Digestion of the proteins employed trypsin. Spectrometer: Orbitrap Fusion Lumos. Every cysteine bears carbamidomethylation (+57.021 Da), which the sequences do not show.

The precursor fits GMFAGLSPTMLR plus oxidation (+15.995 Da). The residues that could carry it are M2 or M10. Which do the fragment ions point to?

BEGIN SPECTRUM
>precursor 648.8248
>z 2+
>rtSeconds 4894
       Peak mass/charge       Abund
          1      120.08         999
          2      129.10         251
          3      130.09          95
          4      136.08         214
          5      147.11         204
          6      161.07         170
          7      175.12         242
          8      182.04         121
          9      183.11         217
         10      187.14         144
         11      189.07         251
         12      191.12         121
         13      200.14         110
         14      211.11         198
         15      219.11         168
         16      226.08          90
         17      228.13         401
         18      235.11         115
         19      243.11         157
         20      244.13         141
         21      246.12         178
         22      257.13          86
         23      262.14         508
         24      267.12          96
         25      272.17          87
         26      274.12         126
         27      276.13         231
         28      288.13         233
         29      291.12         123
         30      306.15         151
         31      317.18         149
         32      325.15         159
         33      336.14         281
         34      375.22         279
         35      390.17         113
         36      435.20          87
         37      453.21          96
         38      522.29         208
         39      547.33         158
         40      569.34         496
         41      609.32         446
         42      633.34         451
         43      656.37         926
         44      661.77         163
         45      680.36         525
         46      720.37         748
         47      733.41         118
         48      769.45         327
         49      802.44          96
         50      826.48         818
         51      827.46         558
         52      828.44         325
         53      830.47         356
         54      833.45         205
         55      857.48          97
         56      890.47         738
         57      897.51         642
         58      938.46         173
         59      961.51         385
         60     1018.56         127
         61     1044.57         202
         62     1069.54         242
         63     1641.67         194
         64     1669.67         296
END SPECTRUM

Judged by y5 at 633.34, y6 at 720.37 and y8 at 890.47, the fit is to M10 and not to M2. The residue carrying it is M10: GMFAGLSPTM[+15.9949]LR.

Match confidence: almost certain
Peaks accounted for: 175.12: y1, 633.34: y5, 720.37: y6, 833.45: y7, 890.47: y8, 961.51: y9, 189.07: b2, 336.14: b3, 569.34: y5-CH4SO, 656.37: y6-CH4SO, 769.45: y7-CH4SO, 826.48: y8-CH4SO, 897.51: y9-CH4SO, 161.07: a2, 276.13: internal FAG, 120.08: imm F